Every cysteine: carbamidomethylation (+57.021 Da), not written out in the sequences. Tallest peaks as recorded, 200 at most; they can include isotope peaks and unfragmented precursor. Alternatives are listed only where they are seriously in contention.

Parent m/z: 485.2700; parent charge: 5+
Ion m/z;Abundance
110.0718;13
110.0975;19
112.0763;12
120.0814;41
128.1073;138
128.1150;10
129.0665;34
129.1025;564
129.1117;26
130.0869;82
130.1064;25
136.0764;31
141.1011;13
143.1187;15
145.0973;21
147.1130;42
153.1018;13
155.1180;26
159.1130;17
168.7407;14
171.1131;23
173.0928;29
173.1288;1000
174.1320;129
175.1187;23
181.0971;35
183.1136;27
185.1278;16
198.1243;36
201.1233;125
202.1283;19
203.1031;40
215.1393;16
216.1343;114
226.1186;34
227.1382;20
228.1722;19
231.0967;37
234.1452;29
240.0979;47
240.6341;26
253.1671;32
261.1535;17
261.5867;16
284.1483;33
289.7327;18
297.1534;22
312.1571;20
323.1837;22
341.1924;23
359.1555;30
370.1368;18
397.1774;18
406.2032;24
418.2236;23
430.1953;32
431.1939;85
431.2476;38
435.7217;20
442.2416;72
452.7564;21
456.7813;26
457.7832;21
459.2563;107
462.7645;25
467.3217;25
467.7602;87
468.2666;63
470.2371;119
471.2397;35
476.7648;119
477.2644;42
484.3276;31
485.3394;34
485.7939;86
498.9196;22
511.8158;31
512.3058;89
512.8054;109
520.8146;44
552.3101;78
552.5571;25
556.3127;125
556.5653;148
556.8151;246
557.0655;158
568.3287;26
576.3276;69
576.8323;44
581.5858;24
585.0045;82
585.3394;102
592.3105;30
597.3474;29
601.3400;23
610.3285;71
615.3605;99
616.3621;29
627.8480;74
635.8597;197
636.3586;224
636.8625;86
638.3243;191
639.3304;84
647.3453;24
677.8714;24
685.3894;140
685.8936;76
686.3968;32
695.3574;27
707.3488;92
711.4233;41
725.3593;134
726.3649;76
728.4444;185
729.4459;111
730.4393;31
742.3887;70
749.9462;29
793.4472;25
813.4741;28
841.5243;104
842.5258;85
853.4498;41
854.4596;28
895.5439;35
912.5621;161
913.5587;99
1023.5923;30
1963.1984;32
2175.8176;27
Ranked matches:
#1 TVSPREPASKVTEQALLRPQSK | 0.90
Chemical formula: C104H180N32O34
Calculated mass: 2421.3340 Da
Precursor mass error: -8.4 ppm
Cleavages seen: 13 of 21
Neutral mass: 2421.314 Da
Order taken from the database: T1-V2, S3-E6, P7-K10, P19-Q20
Identified fragments: [(129.10, "y1-H2O"), (130.09, "y1-NH3"), (130.11, "y1-H2O M+1"), (147.11, "y1"), (173.09, "y3-NH3++"), (173.13, "a2"), (174.13, "a2 M+1"), (183.11, "b2-H2O"), (185.13, "int. AL"), (198.12, "int. PQ-CO"), (201.12, "b2"), (202.13, "b2 M+1"), (203.10, "int. TE-CO"), (216.13, "y2-H2O"), (226.12, "int. PQ"), (228.17, "int. KV"), (231.10, "int. TE"), (234.15, "y2"), (323.18, "int. SPR-H2O"), (341.19, "int. SPR"), (359.16, "int. TEQ"), (430.20, "int. TEQA"), (456.78, "y8++"), (459.26, "y4"), (470.24, "int. SPRE"), (471.24, "int. SPRE M+1"), (512.31, "y9-NH3++"), (512.81, "y9-NH3++ M+1"), (520.81, "y9++"), (576.33, "y10-H2O++"), (576.83, "y10-H2O++ M+1"), (585.00, "y16+++"), (585.34, "y10++"), (597.35, "y5-H2O"), (615.36, "y5"), (616.36, "y5 M+1"), (635.86, "y11++"), (636.36, "y11++ M+1"), (636.86, "y11++ M+2"), (638.32, "int. PREPAS"), (639.33, "int. PREPAS M+1"), (685.39, "y12++"), (685.89, "y12++ M+1"), (686.40, "y12++ M+2"), (728.44, "y6"), (729.45, "y6 M+1"), (841.52, "y7"), (842.53, "y7 M+1"), (895.54, "y8-NH3"), (912.56, "y8"), (913.56, "y8 M+1"), (1023.59, "y9-NH3")]

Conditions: The sample is from Homo sapiens. How were the ions fragmented? By HCD.